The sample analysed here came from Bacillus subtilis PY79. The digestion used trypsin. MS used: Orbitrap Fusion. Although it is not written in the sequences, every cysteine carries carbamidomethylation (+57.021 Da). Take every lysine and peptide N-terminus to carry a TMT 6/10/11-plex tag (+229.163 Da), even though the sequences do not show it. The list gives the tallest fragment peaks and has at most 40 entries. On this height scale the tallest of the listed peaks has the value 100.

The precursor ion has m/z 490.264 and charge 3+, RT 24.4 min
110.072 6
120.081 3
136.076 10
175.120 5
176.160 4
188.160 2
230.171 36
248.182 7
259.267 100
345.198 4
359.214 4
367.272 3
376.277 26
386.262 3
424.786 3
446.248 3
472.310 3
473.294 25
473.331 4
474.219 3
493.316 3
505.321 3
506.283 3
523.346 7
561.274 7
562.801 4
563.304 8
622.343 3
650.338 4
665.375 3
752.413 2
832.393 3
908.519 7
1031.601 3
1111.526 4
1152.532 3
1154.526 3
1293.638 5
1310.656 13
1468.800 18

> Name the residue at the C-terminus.
Lysine, i.e. K.

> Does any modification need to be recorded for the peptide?
No, none to report.

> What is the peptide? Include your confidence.
DTDRDNFK
Match confidence: 99%

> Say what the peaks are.
120.081 → F immonium
230.171 → cleaved tag
345.198 → b1
376.277 → y1
446.248 → b2
523.346 → y2
561.274 → b3
562.801 → y7^2+
752.413 → y4
908.519 → y5